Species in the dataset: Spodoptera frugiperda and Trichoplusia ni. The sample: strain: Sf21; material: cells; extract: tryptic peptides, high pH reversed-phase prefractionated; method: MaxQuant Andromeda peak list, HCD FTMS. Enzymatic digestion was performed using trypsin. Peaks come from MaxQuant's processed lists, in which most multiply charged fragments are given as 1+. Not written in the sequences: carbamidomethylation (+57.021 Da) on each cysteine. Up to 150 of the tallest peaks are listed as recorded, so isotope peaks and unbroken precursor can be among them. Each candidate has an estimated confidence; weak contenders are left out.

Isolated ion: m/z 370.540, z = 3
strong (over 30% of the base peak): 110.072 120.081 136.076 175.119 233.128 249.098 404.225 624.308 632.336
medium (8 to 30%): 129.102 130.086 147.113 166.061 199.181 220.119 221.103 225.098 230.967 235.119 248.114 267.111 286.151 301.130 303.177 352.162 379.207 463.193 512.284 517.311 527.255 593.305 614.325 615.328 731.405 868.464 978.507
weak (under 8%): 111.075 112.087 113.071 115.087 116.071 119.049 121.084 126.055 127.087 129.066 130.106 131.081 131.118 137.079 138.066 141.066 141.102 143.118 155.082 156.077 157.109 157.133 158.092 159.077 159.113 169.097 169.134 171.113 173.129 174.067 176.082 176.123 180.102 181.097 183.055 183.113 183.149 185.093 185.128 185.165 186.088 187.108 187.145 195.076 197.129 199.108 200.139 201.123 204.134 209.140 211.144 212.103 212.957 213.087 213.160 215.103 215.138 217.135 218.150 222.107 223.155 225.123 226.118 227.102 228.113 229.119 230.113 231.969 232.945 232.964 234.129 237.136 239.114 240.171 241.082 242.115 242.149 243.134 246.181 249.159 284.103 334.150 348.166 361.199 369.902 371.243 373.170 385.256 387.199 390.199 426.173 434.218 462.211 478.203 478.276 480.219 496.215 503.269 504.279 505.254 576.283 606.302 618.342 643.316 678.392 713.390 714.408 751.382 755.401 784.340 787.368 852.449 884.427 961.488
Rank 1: LQHVDITQR 0.99
Formula: C47H80N16O15; Calculated mass: 1108.5989 Da; Intensity explained: 33%; Protein match: Prefoldin subunit 1 (LOC118270405, A0A9R0D6I0); Protein positions: 41-49; Species: Spodoptera frugiperda; Measured neutral mass: 1108.598 Da; Peptide ends: one end was not made by the enzyme; Order taken from the database: L1-Q2
Annotated peaks:
| m/z | ion |
|---|---|
| 110.072 | Imm-H |
| 111.075 | Imm-H isotope |
| 112.087 | Imm-R-17 |
| 157.109 | y1-18 |
| 158.092 | y1-17 |
| 175.119 | y1 |
| 176.123 | y1 isotope |
| 225.123 | b2-17 |
| 242.149 | b2 |
| 286.151 | y2-17 |
| 303.177 | y2 |
| 352.162 | int(HVD) |
| 361.199 | b3-18 |
| 379.207 | b3 |
| 387.199 | y3-17 |
| 404.225 | y3 |
| 478.276 | b4 |
| 480.219 | int(QHVD) |
| 517.311 | y4 |
| 576.283 | b5-17 |
| 593.305 | b5 |
| 614.325 | y5-18 |
| 632.336 | y5 |
| 713.390 | y6-18 |
| 731.405 | y6 |
| 868.464 | y7 |
| 978.507 | y8-18 |